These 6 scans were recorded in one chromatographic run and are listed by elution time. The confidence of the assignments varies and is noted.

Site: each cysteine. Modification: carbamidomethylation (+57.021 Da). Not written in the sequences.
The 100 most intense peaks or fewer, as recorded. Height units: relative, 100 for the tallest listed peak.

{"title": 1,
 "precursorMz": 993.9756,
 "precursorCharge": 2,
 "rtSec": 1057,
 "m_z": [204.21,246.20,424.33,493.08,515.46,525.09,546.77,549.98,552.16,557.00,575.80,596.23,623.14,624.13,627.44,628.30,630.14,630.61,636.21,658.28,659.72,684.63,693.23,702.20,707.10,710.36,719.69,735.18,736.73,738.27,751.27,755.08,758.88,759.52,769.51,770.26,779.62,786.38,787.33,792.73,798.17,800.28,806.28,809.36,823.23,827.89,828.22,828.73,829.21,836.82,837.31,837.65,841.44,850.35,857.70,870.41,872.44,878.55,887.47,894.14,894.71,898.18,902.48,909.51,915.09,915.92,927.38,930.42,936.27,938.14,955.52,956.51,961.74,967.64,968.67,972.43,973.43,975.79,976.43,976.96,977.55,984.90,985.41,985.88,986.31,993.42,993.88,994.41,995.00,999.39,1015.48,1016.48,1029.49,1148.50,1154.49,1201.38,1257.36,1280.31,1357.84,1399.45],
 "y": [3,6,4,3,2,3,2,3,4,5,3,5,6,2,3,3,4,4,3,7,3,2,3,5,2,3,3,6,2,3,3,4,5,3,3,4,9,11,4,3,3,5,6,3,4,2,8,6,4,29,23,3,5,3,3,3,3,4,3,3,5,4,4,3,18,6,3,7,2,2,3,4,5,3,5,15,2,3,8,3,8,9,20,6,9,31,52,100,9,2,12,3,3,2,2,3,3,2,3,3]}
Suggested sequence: KADGPPGPHDGGDRPSAEAR (confidence 0.99)
Molecular formula: C81H127N29O30; Error: +3.2 ppm; Bond coverage: 5 of 19; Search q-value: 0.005; Source protein: TBC1 domain family member 10B (TBC1D10B, Q4KMP7)
Assignments: 246.20 [y2] | 786.38 [y7] | 787.33 [y7 M+1] | 836.82 [y17(2+)] | 972.43 [b10] | 973.43 [b10 M+1] | 985.41 [precursor-H2O(2+)] | 1015.48 [y10] | 1016.48 [y10 M+1] | 1029.49 [b11]

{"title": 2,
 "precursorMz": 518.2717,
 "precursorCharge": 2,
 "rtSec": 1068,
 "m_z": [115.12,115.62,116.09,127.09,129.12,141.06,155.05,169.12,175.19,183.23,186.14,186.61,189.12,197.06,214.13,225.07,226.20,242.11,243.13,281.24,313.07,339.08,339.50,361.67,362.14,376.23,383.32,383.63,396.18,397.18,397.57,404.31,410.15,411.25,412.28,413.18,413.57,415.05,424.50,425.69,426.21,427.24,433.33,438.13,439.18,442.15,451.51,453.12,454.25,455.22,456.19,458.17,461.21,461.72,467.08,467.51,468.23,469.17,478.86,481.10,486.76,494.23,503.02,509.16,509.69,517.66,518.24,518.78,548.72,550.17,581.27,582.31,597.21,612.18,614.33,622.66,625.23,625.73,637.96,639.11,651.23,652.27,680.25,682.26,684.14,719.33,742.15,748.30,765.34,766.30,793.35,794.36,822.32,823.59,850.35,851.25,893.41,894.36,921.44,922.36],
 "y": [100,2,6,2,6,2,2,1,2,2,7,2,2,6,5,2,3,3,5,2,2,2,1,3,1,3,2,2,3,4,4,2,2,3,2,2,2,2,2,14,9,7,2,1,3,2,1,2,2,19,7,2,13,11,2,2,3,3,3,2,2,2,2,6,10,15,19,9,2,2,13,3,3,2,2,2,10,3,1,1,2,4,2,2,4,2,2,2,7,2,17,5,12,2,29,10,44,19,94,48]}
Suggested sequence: NAPMLKSM[+15.9949]K (confidence 0.80)
Assignments: 129.12 [y1-H2O] | 186.14 [b2] | 396.18 [b4-H2O] | 397.18 [b4-NH3] | 425.69 [y7(2+)] | 461.21 [y8(2+)] | 850.35 [y7] | 851.25 [y7 M+1] | 921.44 [y8] | 922.36 [y8 M+1]

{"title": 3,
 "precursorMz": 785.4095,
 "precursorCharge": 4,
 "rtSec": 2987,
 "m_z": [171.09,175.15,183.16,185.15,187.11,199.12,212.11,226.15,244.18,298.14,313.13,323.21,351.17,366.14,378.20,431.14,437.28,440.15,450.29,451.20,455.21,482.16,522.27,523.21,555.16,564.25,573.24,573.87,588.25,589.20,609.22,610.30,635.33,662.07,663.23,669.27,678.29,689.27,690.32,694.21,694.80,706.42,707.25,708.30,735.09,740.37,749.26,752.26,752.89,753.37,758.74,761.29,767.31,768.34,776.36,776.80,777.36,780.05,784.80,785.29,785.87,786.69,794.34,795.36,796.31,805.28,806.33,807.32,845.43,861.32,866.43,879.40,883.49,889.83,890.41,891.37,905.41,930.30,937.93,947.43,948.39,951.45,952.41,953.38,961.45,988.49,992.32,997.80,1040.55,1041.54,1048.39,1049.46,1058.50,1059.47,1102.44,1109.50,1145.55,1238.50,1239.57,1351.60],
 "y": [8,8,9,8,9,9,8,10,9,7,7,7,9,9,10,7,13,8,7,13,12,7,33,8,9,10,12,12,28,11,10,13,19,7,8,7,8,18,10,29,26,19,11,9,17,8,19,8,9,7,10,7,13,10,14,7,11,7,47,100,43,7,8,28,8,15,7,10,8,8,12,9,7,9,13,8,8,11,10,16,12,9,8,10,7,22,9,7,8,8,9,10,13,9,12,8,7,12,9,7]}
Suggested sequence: ASAGPAPGPVVTAEGLHPSLPSPTGNSTPLGSSK (confidence 0.90)
Molecular formula: C136H220N38O47; Error: +3.1 ppm; Bond coverage: 11 of 33; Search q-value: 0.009; Source protein: TBC1 domain family member 10B (TBC1D10B, Q4KMP7)
Assignments: 212.11 [b3-H2O] | 366.14 [b5-H2O] | 378.20 [y4] | 455.21 [b6] | 573.24 [y12(2+)] | 588.25 [y6] | 589.20 [y6 M+1] | 609.22 [b8] | 678.29 [a9] | 689.27 [y7] | 690.32 [y7 M+1] | 776.36 [y8] | 805.28 [b10 or b18(2+)] | 890.41 [y9] | 891.37 [y9 M+1] | 905.41 [b20(2+)] | 947.43 [y10] | 948.39 [y10 M+1] | 997.80 [b22(2+)] | 1048.39 [y11] | 1058.50 [b13-H2O or y22-H2O(2+)] | 1145.55 [y12]

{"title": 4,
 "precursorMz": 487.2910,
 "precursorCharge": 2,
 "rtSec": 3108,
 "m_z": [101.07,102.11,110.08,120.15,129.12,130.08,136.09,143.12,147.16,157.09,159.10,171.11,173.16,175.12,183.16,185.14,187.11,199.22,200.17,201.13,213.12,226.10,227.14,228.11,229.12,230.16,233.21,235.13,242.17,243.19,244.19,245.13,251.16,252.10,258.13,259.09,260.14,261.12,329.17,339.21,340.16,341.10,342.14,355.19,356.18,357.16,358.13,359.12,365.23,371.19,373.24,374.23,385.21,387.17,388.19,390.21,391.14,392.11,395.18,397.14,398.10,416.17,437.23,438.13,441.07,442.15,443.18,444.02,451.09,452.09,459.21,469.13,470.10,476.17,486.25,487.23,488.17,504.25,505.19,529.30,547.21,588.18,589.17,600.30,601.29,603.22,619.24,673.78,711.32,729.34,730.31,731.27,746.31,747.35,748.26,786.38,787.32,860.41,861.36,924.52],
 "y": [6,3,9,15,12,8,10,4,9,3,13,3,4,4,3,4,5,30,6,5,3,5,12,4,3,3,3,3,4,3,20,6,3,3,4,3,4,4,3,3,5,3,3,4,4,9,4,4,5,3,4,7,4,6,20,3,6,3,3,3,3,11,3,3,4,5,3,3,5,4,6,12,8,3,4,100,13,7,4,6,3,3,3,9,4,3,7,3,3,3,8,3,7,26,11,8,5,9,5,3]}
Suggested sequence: LNEFLLPK (confidence 0.90)
Molecular formula: C47H76N10O12; Error: +3.1 ppm; Bond coverage: 5 of 7; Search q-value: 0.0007; Source protein: Putative protein FAM47D (FAM47DP, A6NHR8)
Assignments: 120.15 [imm F] | 129.12 [y1-H2O] | 147.16 [y1] | 226.10 [y2-H2O] | 244.19 [y2] | 329.17 [a3] | 357.16 [y3 or b3] | 504.25 [b4] | 600.30 [b5-NH3 or y5-NH3] | 730.31 [b6] | 731.27 [b6 M+1] | 746.31 [y6] | 860.41 [y7] | 861.36 [y7 M+1]

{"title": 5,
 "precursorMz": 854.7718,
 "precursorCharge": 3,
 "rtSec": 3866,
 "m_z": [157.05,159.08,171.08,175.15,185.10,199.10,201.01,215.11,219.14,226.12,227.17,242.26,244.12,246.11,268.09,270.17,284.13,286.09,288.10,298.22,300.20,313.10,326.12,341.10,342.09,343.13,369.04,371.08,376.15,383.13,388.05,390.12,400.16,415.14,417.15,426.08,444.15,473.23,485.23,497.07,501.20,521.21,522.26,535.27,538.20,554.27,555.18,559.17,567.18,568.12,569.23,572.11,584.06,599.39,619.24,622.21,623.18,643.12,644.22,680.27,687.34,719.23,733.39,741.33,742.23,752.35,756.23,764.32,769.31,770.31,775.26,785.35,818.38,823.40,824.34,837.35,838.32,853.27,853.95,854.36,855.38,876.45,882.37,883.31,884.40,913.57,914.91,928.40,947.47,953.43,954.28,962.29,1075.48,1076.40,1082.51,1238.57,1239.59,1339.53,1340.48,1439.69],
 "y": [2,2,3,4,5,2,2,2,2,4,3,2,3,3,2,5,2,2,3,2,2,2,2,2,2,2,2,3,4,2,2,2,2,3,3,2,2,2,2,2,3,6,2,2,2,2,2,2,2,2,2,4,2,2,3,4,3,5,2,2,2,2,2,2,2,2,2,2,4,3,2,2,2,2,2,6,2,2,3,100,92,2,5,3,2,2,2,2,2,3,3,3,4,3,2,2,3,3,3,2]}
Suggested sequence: ALLTWTLNPQIDNEALFSCEVK (confidence 0.90)
Molecular formula: C115H180N28O36S; Error: +3.9 ppm; Bond coverage: 10 of 21; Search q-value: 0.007; Source protein: Immunoglobulin superfamily member 21 (IGSF21, Q96ID5)
Assignments: 157.05 [a2] | 159.08 [imm W] | 185.10 [b2] | 246.11 [y2] | 270.17 [a3] | 298.22 [b3] | 535.27 [y4] | 622.21 [y5] | 741.33 [b13(2+)] | 769.31 [y6] | 882.37 [y7] | 883.31 [y7 M+1] | 913.57 [b8] | 953.43 [y8] | 1082.51 [y9]

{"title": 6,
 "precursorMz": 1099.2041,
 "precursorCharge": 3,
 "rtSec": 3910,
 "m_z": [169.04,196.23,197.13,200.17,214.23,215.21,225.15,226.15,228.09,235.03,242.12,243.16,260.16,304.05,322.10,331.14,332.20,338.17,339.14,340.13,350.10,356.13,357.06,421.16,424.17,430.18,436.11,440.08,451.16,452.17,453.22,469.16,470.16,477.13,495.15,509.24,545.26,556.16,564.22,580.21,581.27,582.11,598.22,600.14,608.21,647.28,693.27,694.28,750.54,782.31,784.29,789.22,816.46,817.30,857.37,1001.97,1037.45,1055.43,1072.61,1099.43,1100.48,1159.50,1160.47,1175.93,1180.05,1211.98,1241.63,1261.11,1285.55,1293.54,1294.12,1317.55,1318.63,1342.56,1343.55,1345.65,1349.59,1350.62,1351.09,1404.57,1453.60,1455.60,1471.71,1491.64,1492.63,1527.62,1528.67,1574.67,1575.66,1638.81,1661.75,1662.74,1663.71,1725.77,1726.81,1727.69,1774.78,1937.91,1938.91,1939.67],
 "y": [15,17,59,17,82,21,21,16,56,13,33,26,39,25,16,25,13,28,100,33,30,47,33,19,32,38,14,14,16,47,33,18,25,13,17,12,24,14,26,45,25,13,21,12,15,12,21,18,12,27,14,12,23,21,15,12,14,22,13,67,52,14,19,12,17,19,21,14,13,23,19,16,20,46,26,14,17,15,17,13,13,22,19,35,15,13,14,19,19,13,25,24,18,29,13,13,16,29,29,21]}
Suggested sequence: QINLELYASYVYLSM[+15.9949]SYYFDRDDVALK (confidence 0.99)
Molecular formula: C152H223N33O47S; Error: +3.3 ppm; Bond coverage: 18 of 26; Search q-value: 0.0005; Source protein: Ferritin heavy chain (FTH1, P02794)
Assignments: 214.23 [a2] | 242.12 [b2] | 260.16 [y2] | 331.14 [y3] | 338.17 [b3-H2O] | 339.14 [b3-NH3] | 356.13 [b3] | 430.18 [y4] | 451.16 [b4-H2O] | 452.17 [b4-NH3] | 469.16 [b4] | 545.26 [y5] | 580.21 [b5-H2O] | 598.22 [b5] | 693.27 [b6-H2O] | 816.46 [y7] | 857.37 [b7-NH3] | 1175.93 [y19(2+)] | 1211.98 [y20(2+)] | 1241.63 [y10] | 1293.54 [y21(2+)] | 1318.63 [b21(2+)] | 1349.59 [y22(2+)] | 1404.57 [y11] | 1491.64 [y12] | 1492.63 [y12 M+1] | 1527.62 [y25(2+)] | 1638.81 [y13] | 1725.77 [y14] | 1726.81 [y14 M+1]

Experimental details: Organism(s): Homo sapiens. Brain extracts (total solubilized or sarkosyl-insoluble) in Laemmli buffer, short SDS-PAGE stacking, in-gel trypsin digestion; nanoLC C18 4-40% gradient over 105 min, Orbitrap Fusion Lumos positive DDA, HCD, ion-trap MS/MS, label-free quantification. Sample details: material: post-mortem brain tissue. Proteins were proteolysed with trypsin. Acquisition: HCD on Orbitrap Fusion Lumos. Fragment m/z values are accurate only to about 0.5.